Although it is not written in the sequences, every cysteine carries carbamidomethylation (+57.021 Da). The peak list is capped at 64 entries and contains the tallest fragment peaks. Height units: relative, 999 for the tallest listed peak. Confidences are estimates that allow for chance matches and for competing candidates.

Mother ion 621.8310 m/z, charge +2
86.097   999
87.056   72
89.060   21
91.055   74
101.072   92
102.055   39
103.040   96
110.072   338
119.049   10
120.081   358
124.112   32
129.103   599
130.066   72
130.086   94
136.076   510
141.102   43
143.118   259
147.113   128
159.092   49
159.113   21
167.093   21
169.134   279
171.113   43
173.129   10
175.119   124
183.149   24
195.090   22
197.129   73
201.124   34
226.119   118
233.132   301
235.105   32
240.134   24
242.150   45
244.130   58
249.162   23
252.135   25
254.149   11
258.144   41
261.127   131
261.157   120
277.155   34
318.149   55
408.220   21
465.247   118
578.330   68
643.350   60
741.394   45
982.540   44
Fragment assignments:
mz,ion
147.113,y1 +K
261.157,y2 +N
465.247,y4 +GF
578.330,y5 +L
741.394,y6 +Y
982.540,y9 +GAL
261.127,b2 +M[+15.9949]L
318.149,b3 +G
129.103,y1-H2O
130.086,y1-NH3
244.130,y2-NH3
197.129,b2-CH4SO
254.149,b3-CH4SO
233.132,a2
143.118,int. LG-CO
171.113,int. LG
242.150,int. LGA
249.162,int. LY-CO
277.155,int. LY
86.097,immonium L/I
87.056,immonium N
120.081,immonium F
136.076,immonium Y
Match: M[+15.9949]LGALYLGFNK
Reliability: near certain, 99%
PTMs: oxidation on M1 | Chemical formula: C58H91N13O15S | Calculated monoisotopic mass: 1241.6478 Da | Precursor mass error: -0.3 ppm | Intensity explained: 71% | Cleavages seen: 7 of 10 | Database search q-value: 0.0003 | Measured neutral mass: 1241.647 Da | Order taken from the database: M1-L2, A4-L5, G8-F9

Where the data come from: Sample organism: Arabidopsis thaliana. Digestion enzyme: trypsin. Recorded on Q Exactive.